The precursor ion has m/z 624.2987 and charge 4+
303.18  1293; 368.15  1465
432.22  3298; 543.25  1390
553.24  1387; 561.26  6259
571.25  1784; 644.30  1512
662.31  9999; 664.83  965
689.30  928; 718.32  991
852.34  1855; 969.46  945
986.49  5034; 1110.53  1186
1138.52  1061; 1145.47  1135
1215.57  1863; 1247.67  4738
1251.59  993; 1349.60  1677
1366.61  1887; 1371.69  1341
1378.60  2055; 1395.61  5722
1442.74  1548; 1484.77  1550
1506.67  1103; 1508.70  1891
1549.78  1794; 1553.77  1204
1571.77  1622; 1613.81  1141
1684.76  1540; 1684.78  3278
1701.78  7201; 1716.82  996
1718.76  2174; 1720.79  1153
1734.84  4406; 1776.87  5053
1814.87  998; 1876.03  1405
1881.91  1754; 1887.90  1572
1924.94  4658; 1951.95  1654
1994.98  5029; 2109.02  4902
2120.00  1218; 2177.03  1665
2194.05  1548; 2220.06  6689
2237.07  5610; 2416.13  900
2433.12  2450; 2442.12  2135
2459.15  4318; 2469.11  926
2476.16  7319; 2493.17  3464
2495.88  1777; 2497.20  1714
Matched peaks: 303.18 [y2], 368.15 [b3-H2O], 432.22 [y3], 543.25 [y4-H2O], 553.24 [b5-H2O], 561.26 [y4], 571.25 [b5], 644.30 [y5-H2O], 662.31 [y5], 689.30 [b11-H2O²⁺], 718.32 [b6], 969.46 [y8-NH3], 986.49 [y8], 1110.53 [y18-NH3²⁺], 1145.47 [b9], 1378.60 [b11-NH3], 1395.61 [b11], 1508.70 [b12], 1613.81 [y13], 1701.78 [b14-H2O], 1776.87 [y14], 1814.87 [b15-H2O], 1994.98 [y16], 2109.02 [y17], 2220.06 [y18-NH3], 2237.07 [y18]
Proposed sequence: EQQNAFYEILHLPNLTEEQR with a sodium ion in place of a proton (+21.982 Da) (unlocalised)
Estimated probability: 90%
From protein: Immunoglobulin G-binding protein A (spa, P38507) | Position in protein: 277-296 | Observed mass: 2493.166 Da

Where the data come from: The origin of the sample is Homo sapiens. Conditions of this sample: strain: Caco-2; material: cells. The digest was prepared with trypsin. Instrument used: Q Exactive. Processing: isotope clusters collapsed and converted to charge 1; other peaks left as measured.